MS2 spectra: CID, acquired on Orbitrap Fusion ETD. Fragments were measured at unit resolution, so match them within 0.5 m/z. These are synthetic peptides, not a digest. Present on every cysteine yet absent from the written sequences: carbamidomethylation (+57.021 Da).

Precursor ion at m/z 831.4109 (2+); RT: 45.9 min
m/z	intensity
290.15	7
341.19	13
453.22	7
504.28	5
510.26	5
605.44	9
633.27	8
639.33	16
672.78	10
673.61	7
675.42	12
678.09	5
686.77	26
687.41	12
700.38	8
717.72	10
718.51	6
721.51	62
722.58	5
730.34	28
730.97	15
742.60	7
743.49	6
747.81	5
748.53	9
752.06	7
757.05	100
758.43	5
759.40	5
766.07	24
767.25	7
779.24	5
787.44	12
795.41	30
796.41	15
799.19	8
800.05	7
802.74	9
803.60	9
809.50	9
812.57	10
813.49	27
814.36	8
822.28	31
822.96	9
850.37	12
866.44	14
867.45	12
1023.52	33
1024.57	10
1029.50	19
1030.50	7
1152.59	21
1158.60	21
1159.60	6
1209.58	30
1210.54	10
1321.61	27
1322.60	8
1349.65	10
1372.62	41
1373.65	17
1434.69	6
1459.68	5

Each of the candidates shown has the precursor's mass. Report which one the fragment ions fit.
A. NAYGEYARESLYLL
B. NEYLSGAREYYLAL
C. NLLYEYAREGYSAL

Pick C, NLLYEYAREGYSAL. Tally of matched b and y ions: 1 for A, 5 for B and 24 for C.

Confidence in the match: almost certain, 99%
Peak annotations:
- y(3), 290.15
- b(3), 341.19
- y(4), 453.22
- b(4), 504.28
- y(5), 510.26
- b(10) 2+ or a(5), 605.44
- b(5), 633.27
- y(6), 639.33
- b(12)-H2O 2+, 721.51
- b(12) 2+, 730.34
- b(13)-H2O 2+, 757.05
- b(6)-NH3, 779.24
- y(7), 795.41
- b(6), 796.41
- prec-H2O 2+, 822.28
- b(7)-NH3, 850.37
- y(8), 866.44
- b(7), 867.45
- b(8), 1023.52
- b(8) M+1, 1024.57
- y(9), 1029.50
- y(9) M+1, 1030.50
- b(9), 1152.59
- y(10), 1158.60
- y(10) M+1, 1159.60
- b(10), 1209.58
- b(10) M+1, 1210.54
- y(11), 1321.61
- y(11) M+1, 1322.60
- b(11), 1372.62
- b(11) M+1, 1373.65
- y(12), 1434.69
- b(12), 1459.68